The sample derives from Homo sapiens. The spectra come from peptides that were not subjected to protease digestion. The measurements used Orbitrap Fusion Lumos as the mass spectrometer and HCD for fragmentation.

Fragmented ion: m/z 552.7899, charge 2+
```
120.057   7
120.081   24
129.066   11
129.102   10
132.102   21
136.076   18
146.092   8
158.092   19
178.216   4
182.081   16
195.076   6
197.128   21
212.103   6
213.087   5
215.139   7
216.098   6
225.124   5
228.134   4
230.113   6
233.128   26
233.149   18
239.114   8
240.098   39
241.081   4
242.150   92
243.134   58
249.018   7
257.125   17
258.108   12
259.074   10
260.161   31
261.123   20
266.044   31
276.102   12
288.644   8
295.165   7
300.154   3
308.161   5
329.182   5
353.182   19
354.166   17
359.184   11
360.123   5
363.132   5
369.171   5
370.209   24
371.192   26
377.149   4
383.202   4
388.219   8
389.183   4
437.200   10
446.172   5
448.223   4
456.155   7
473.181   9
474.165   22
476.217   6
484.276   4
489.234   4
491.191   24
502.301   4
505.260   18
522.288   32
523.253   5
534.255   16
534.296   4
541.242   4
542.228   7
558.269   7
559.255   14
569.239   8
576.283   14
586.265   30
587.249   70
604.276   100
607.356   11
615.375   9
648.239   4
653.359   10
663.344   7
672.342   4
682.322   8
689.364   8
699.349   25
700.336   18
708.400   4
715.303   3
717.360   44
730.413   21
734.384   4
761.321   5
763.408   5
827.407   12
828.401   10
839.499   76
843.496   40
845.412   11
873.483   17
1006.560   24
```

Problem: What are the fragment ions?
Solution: 132.102 -> y1 | 260.161 -> y2 | 388.219 -> y3 | 276.102 -> b2 | 377.149 -> b3 | 491.191 -> b4 | 604.276 -> b5 | 717.360 -> b6 | 845.412 -> b7 | 242.150 -> y2-H2O | 243.134 -> y2-NH3 | 370.209 -> y3-H2O | 371.192 -> y3-NH3 | 484.276 -> y4-NH3 | 212.103 -> b2-CH4SO | 259.074 -> b2-NH3 | 360.123 -> b3-NH3 | 473.181 -> b4-H2O | 474.165 -> b4-NH3 | 586.265 -> b5-H2O | 587.249 -> b5-NH3 | 653.359 -> b6-CH4SO | 699.349 -> b6-H2O | 700.336 -> b6-NH3 | 827.407 -> b7-H2O | 576.283 -> a5 | 689.364 -> a6 | 329.182 -> internal-TNI | 363.132 -> internal-M[Oxidation]TN | 476.217 -> internal-M[Oxidation]TNI

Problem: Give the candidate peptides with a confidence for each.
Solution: QM[Oxidation]TNILQQI
Confidence: 0.99
Other contenders: none

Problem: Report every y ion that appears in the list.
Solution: y1, y2 and y3.

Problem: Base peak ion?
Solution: The signal at m/z 604.276 is annotated b5: the first 5 residues (QMTNI), charge 1+.